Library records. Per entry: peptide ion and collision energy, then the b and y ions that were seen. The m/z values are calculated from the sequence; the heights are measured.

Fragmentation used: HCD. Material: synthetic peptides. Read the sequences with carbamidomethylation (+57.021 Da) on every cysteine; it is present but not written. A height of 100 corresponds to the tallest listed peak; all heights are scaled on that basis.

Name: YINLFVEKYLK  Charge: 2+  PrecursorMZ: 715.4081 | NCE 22
	147.11 = 24 = y1
	260.20 = 13 = y2
	277.15 = 33 = b2
	391.20 = 50 = b3
	423.26 = 16 = y3
	463.77 = 2 = y7^2+
	504.28 = 26 = b4
	551.36 = 17 = y4
	577.33 = 100 = y9^2+
	585.81 = 2 = b9^2+
	633.88 = 24 = y10^2+
	642.36 = 2 = b10^2+
	651.35 = 13 = b5
	680.40 = 19 = y5
	750.42 = 9 = b6
	779.47 = 34 = y6
	879.46 = 7 = b7
	926.53 = 70 = y7
	1007.56 = 6 = b8
	1039.62 = 20 = y8
	1153.66 = 62 = y9
	1170.62 = 12 = b9
	1283.70 = 24 = b10

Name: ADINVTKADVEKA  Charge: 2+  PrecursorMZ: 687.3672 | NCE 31
	187.07 = 17 = b2
	218.15 = 82 = y2
	300.16 = 33 = b3
	347.19 = 21 = y3
	380.71 = 2 = y7^2+
	414.20 = 57 = b4
	431.24 = 2 = y8^2+
	446.26 = 26 = y4
	464.74 = 1 = b9^2+
	480.77 = 7 = y9^2+
	513.27 = 39 = b5
	514.27 = 7 = b10^2+
	537.79 = 40 = y10^2+
	561.29 = 15 = y5
	594.34 = 77 = y11^2+
	614.31 = 19 = b6
	632.33 = 31 = y6
	642.84 = 4 = b12^2+
	651.85 = 38 = y12^2+
	742.41 = 8 = b7
	760.42 = 28 = y7
	813.45 = 10 = b8
	861.47 = 100 = y8
	928.47 = 27 = b9
	960.54 = 33 = y9
	1027.54 = 14 = b10
	1074.58 = 43 = y10
	1156.58 = 33 = b11
	1187.66 = 3 = y11

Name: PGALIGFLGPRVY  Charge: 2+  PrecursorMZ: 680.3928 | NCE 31
	155.08 = 19 = b2
	182.08 = 1 = y1
	226.12 = 76 = b3
	339.20 = 92 = b4
	452.29 = 24 = b5
	509.31 = 6 = b6
	534.30 = 10 = y4
	540.32 = 5 = b11^2+
	589.86 = 5 = b12^2+
	591.32 = 34 = y5
	656.38 = 7 = b7
	704.41 = 19 = y6
	769.46 = 4 = b8
	826.48 = 1 = b9
	851.48 = 15 = y7
	908.50 = 100 = y8
	1021.58 = 44 = y9
	1134.67 = 12 = y10
	1205.70 = 7 = y11
	1262.73 = 13 = y12